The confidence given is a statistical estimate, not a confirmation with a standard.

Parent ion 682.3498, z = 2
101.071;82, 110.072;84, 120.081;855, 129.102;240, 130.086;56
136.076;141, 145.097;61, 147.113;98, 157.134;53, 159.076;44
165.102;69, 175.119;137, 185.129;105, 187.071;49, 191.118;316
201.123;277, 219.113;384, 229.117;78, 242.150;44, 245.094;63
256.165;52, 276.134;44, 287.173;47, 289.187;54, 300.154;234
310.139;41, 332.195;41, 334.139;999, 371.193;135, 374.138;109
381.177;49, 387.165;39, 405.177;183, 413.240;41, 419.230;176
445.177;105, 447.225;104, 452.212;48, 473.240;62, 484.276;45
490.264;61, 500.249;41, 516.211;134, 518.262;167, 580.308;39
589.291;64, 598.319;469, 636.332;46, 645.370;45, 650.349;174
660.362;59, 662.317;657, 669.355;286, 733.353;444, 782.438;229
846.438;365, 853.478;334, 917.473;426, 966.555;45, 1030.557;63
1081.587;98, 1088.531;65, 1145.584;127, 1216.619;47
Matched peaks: 147.113 = y1, 289.187 = y3, 662.317 = y6, 733.353 = y7, 846.438 = y8, 917.473 = y9, 1030.557 = y10, 1145.584 = y11, 1216.619 = y12, 219.113 = b2, 334.139 = b3, 447.225 = b4, 518.262 = b5, 129.102 = y1-H2O, 130.086 = y1-NH3, 201.123 = y2-NH3, 598.319 = y6-CH4SO, 669.355 = y7-CH4SO, 782.438 = y8-CH4SO, 853.478 = y9-CH4SO, 966.555 = y10-CH4SO, 1081.587 = y11-CH4SO, 500.249 = b5-H2O, 191.118 = a2, 419.230 = a4, 490.264 = a5, 650.349 = prec-CH4SO(2+), 157.134 = int. IA-CO, 159.076 = int. AD-CO, 185.129 = int. IA, 187.071 = int. AD, 229.117 = int. DI, 245.094 = int. PM[+15.9949], 256.165 = int. ALA, 300.154 = int. ADI, 371.193 = int. ADIA, 374.138 = int. PM[+15.9949]E, 413.240 = int. DIAL, 445.177 = int. APM[+15.9949]E, 516.211 = int. PM[+15.9949]EAA, 120.081 = immonium F
Ranking: {"FADIALAPM[+15.9949]EAAK": 0.85, "FADIALAP[+15.9949]MEAAK": 0.15}
Elemental formula: C61H98N14O19S
Calculated monoisotopic mass: 1362.6853 Da
Precursor mass error: -0.2 ppm
Matched intensity: 85%
Bond coverage: 9 of 12
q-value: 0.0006
Taxon: Mus musculus
Measured neutral mass: 1362.685 Da
Residues whose order the peaks leave open: P8-E10

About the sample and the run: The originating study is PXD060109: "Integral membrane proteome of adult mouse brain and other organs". The biological material was derived from Mus musculus. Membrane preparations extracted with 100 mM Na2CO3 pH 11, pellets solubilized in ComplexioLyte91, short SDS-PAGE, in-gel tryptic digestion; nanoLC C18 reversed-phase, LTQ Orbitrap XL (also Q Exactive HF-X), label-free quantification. The peptides come from proteins digested with trypsin.